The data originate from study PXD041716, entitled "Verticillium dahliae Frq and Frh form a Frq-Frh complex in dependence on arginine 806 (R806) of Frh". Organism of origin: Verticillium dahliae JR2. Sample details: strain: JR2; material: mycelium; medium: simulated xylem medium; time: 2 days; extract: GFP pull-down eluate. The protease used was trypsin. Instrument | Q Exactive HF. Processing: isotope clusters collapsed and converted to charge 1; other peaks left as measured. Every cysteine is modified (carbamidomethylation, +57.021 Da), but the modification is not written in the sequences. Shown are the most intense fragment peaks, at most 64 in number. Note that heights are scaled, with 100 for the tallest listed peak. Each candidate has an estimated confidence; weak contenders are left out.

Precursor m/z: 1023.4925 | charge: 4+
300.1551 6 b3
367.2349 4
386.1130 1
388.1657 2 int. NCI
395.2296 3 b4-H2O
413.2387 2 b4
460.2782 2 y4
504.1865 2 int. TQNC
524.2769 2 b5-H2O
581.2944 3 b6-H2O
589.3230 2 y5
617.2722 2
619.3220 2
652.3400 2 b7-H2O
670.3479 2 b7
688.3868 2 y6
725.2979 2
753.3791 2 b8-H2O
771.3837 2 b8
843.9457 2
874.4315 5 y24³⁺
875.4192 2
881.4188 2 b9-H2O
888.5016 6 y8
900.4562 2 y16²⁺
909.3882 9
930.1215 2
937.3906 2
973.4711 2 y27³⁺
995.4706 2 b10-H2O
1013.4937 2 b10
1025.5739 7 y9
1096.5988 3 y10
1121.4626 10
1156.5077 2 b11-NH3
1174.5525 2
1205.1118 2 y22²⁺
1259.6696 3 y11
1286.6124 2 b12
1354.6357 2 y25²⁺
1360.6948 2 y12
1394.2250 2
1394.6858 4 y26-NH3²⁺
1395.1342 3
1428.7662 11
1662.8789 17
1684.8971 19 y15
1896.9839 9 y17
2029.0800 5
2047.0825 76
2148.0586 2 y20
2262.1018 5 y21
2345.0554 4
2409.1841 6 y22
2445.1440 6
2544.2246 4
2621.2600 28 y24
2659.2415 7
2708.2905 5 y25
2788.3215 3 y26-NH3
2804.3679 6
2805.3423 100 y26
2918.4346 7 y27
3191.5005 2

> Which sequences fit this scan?
  ELGLEGATQNCIPSPDFNGGHPDPNLTYAHSLVEVVDK - firm

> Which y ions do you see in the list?
y4, y5, y6, y8, y9, y10, y11, y12, y15, y16, y17, y20, y21, y22, y24, y25, y26 and y27.

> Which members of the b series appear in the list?
b3, b4, b7, b8, b10 and b12.

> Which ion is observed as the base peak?
Ion y26 is the peak at m/z 2805.3423: the last 26 residues (PSPDFNGGHPDPNLTYAHSLVEVVDK), charge 1+.

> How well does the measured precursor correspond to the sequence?
The calculated m/z equals 1023.4917; accordingly, the error equals +0.7 ppm.